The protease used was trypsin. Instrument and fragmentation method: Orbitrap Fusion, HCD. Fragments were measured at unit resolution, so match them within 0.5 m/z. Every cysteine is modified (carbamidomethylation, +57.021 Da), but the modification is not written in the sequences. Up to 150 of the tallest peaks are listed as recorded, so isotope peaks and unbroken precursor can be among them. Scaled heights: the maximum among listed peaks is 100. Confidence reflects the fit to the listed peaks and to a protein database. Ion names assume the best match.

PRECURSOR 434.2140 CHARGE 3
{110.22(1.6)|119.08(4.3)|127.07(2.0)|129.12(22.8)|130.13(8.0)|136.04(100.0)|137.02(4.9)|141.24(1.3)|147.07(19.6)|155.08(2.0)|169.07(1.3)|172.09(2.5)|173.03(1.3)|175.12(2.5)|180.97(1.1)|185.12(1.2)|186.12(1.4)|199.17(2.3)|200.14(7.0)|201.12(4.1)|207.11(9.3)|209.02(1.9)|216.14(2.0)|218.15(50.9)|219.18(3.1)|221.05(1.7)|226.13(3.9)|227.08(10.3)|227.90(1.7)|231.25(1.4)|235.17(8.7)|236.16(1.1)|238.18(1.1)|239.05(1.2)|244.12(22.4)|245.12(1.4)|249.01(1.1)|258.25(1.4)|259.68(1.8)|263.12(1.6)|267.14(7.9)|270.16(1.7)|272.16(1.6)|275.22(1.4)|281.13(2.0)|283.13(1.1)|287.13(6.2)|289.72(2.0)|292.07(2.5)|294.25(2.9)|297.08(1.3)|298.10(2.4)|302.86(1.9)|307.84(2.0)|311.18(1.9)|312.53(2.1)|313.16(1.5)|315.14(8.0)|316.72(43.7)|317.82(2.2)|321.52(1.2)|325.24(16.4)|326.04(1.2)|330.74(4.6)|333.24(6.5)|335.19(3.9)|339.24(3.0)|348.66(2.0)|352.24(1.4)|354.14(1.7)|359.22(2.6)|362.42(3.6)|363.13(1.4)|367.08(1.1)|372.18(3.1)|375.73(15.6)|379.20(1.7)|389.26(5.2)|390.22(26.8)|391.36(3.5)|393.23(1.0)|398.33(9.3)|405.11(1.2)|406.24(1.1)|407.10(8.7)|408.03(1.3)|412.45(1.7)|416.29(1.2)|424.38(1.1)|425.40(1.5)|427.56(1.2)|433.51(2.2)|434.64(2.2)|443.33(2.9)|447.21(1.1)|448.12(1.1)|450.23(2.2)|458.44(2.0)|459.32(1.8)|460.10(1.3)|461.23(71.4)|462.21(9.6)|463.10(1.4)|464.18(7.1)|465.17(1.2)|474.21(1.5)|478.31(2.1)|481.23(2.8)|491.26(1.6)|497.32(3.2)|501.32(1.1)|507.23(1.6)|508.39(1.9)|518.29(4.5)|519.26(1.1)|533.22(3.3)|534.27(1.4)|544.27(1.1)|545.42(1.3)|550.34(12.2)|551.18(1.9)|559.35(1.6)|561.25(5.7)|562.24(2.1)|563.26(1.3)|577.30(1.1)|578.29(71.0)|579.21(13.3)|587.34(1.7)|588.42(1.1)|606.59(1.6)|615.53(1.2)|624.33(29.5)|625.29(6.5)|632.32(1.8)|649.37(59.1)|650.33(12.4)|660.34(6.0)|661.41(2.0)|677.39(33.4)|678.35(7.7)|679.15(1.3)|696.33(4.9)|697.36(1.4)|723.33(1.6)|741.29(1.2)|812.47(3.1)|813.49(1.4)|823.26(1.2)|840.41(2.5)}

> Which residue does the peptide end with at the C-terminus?
It is lysine (K).

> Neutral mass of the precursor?
M = (m/z − 1.00728) × 3 = 1299.620 Da.

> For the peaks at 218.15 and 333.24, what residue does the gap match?
Gap 115.09: aspartate (D), residue mass 115.03.

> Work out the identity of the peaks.
y1 +K: 147.07
y2 +A: 218.15
y3 +D: 333.24
y4 +G: 390.22
y5 +A: 461.23
y6 +Y: 624.33
b2 +SR: 244.12
b3 +Y: 407.10
b4 +G: 464.18
b5 +N: 578.29
b6 +V: 677.39
b6++: 339.24
b7 +Y: 840.41
y1-H2O: 129.12
y2-H2O: 200.14
y3-H2O: 315.14
y4-H2O: 372.18
b2-H2O: 226.13
b2-NH3: 227.08
b5-NH3: 561.25
a2: 216.14
a5: 550.34
imm Y: 136.04
y4 isotope: 391.36
b3 isotope: 408.03
y5 isotope: 462.21
b4 isotope: 465.17
b5-NH3 isotope: 562.24
b5 isotope: 579.21
y6 isotope: 625.29
b6 isotope: 678.35

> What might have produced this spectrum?
SRYGNVYAGDAK
Reliability: 99%